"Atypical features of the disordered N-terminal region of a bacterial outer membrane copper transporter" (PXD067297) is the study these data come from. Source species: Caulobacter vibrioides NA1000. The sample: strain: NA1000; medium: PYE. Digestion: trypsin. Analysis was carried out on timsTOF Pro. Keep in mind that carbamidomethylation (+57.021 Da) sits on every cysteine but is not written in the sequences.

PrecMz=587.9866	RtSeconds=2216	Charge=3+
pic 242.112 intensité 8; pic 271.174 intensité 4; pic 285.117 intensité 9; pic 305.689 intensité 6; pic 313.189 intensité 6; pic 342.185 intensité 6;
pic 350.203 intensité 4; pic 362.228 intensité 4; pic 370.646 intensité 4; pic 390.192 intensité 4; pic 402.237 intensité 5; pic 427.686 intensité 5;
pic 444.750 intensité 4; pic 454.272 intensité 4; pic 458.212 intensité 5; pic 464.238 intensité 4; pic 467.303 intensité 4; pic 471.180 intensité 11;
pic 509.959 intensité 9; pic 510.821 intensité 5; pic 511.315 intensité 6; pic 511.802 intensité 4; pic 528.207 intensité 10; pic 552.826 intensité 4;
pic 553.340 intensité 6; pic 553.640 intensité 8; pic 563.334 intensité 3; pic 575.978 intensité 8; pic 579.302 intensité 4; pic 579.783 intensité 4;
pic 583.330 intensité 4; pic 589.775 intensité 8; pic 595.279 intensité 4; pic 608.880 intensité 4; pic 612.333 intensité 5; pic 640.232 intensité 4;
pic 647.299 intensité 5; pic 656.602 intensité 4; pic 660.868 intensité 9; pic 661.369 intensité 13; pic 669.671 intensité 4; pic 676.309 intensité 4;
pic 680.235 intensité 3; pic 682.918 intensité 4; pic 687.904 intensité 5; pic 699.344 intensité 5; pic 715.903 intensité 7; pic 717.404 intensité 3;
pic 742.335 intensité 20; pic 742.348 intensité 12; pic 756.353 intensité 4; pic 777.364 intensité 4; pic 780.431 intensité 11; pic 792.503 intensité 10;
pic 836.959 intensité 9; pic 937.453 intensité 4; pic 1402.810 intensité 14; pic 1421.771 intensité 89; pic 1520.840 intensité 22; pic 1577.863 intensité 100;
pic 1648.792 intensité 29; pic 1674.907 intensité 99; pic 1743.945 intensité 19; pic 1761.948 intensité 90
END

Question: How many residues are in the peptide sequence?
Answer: Length: 17 residues.

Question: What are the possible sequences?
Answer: SPGVTVRPIITLGGEHE (confidence 99%)

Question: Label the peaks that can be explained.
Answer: {"285.12": "y2 +HE", "471.18": "y4 +GE", "528.21": "y5 +G", "742.34": "y7 +TL", "660.87": "y12(2+)", "1421.77": "y13 +T", "1520.84": "y14 +V", "1577.86": "y15 +G", "1674.91": "y16 +P", "242.11": "b3 +SPG", "454.27": "b9(2+)", "510.82": "b10(2+) +I", "780.43": "y15-H2O(2+)", "552.83": "b11-NH3(2+)", "608.88": "b12-H2O(2+)", "1761.95": "precursor", "661.37": "y12(2+)+i"}

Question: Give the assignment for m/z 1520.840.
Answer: Ion y14 is the peak at m/z 1520.840: the last 14 residues (VTVRPIITLGGEHE), charge 1+.